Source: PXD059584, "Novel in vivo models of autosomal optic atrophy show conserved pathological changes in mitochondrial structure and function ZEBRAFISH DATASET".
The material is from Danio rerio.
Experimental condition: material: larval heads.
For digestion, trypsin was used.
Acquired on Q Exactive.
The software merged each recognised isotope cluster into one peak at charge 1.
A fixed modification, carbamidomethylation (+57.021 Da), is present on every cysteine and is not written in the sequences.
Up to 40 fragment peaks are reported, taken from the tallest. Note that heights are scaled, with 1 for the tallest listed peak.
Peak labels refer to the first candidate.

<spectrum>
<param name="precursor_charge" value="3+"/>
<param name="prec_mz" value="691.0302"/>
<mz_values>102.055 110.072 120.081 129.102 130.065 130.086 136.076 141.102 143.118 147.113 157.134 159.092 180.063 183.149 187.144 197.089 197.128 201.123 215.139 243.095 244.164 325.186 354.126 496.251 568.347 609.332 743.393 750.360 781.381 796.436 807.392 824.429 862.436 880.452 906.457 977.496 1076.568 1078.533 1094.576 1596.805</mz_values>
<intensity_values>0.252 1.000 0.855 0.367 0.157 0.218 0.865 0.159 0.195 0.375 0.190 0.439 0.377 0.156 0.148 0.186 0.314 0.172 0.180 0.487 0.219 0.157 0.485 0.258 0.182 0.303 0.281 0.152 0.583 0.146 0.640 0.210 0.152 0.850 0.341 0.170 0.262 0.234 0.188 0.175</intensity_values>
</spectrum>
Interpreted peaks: 110.072 H immonium | 129.102 y1-H2O | 130.086 y1-NH3 | 147.113 y1 | 187.144 int(LT-CO) | 197.128 int(LT-H2O) | 201.123 int(TV) | 215.139 int(LT) | 496.251 b5 | 609.332 b6 | 743.393 y7-CH4SO | 750.360 y6 | 781.381 b8 | 807.392 y7 | 862.436 b9-H2O | 880.452 b9 | 906.457 y8 | 977.496 y9 | 1076.568 b11-H2O | 1078.533 y10 | 1094.576 b11
What it could be:
* HGTTVIN[+0.9840]GVLTAVGLM[+15.9949]DDLK [strong]
Mods: deamidation on N7 and oxidation on M16 | Formula: C89H151N23O31S | Error: +1.0 ppm | Matched intensity: 55% | Taxon: Danio rerio